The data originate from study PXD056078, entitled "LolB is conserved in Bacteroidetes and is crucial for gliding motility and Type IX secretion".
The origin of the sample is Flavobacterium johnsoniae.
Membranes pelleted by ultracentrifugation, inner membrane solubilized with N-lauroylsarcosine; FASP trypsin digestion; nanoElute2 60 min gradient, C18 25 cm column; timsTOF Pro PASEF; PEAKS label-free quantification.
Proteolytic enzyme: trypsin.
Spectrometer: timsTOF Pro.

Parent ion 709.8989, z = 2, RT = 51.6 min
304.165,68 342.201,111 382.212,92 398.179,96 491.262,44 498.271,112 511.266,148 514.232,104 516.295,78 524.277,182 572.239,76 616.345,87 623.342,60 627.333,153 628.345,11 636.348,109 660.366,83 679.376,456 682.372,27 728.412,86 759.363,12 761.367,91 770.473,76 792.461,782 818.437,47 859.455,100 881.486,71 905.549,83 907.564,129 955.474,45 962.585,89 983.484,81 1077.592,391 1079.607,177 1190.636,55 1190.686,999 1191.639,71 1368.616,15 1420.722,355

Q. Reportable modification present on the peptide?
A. Yes, it bears deamidation on N4.

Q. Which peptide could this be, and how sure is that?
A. VELN[+0.9840]GLLYVIER
Chance of being right: 98%

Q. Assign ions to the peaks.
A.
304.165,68 [y2] 342.201,111 [b3] 382.212,92 [?] 398.179,96 [?] 491.262,44 [?] 498.271,112 [?] 511.266,148 [?] 514.232,104 [?] 516.295,78 [?] 524.277,182 [?] 572.239,76 [?] 616.345,87 [?] 623.342,60 [?] 627.333,153 [b6] 628.345,11 [?] 636.348,109 [?] 660.366,83 [y11^2+] 679.376,456 [y5] 682.372,27 [?] 728.412,86 [?] 759.363,12 [?] 761.367,91 [?] 770.473,76 [?] 792.461,782 [y6] 818.437,47 [?] 859.455,100 [?] 881.486,71 [?] 905.549,83 [y7] 907.564,129 [?] 955.474,45 [?] 962.585,89 [y8] 983.484,81 [?] 1077.592,391 [y9] 1079.607,177 [?] 1190.636,55 [?] 1190.686,999 [y10] 1191.639,71 [?] 1368.616,15 [?] 1420.722,355 [?]

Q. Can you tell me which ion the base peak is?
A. m/z 1190.686 is assigned as y10, that is, the last 10 residues (LNGLLYVIER), charge 1+.

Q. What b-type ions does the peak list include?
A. b3 and b6.

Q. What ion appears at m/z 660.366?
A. m/z 660.366 is identified as y11^2+, representing the last 11 residues (ELNGLLYVIER), charge 2+.

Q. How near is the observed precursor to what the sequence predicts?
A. The calculated m/z is 709.8981, so the error is +1.1 ppm.